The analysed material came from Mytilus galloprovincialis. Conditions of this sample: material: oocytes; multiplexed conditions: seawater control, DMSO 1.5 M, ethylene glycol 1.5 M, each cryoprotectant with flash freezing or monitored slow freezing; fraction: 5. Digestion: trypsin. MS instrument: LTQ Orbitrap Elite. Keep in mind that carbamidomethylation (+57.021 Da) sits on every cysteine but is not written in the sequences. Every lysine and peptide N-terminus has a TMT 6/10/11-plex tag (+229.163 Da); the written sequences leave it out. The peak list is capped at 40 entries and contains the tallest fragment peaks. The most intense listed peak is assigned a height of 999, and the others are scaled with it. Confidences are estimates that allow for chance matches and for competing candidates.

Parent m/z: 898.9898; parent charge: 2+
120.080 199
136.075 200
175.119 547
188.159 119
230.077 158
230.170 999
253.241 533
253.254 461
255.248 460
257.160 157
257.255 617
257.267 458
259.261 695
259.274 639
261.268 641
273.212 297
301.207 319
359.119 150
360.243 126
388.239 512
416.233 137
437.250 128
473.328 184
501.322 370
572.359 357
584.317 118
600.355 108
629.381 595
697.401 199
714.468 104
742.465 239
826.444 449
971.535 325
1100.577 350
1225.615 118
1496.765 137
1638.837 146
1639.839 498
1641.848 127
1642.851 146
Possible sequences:
* ASLAGINDEIFYVR 99%
Mods: only the fixed ones
Calculated monoisotopic mass: 1795.9671 Da
Mass error: -1.2 ppm
Intensity explained: 56%
Bond coverage: 11 of 13
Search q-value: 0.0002
Protein: Protocadherin Fat 4 (MGAL_10B068602, A0A8B6FW24)
Order taken from the database: N7-D8, Y12-V13
Interpreted peaks:
| m/z | ion |
|---|---|
| 230.170 | cleaved tag |
| 629.381 | b5 |
| 175.119 | y1 |
| 388.239 | b2 |
| 826.444 | y6 |
| 501.322 | b3 |
| 572.359 | b4 |
| 1100.577 | b9 |
| 971.535 | b8 |
| 301.207 | b1 |
| 273.212 | a1 |
| 742.465 | b6 |
| 136.075 | immonium Y |
| 120.080 | immonium F |
| 697.401 | y5 |
| 473.328 | a3 |
| 230.077 | internal ND |
| 257.160 | y2-NH3 |
| 359.119 | internal NDE |
| 1496.765 | y13 |
| 437.250 | y3 |
| 360.243 | a2 |
| 584.317 | y4 |
| 1225.615 | y10 |
| 714.468 | a6 |